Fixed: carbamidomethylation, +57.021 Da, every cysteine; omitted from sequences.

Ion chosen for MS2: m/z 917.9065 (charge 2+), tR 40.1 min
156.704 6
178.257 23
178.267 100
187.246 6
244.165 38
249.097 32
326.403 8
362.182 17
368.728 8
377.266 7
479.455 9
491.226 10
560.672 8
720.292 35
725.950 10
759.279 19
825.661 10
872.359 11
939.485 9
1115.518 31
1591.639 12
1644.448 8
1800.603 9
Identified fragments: 244.165 = y2+ | 249.097 = b2+ | 362.182 = b3+ | 491.226 = b4+ | 720.292 = b6+ | 1115.518 = y11+ | 1591.639 = b15+
Peptide: (pyro)-QHLENDPGSGEDTDIPK [high, 90%]
Chemical formula: C76H115N21O32
Theoretical neutral mass: 1833.8017 Da
Precursor error: -1.8 ppm
Backbone bonds with an ion: 5 of 16

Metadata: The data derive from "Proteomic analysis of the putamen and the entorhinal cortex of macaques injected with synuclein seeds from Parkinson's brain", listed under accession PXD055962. Conditions of this sample: organism: Papio (baboon). The digesting enzyme was trypsin. Peptides were fragmented with HCD and the spectra were recorded on Orbitrap Fusion Lumos.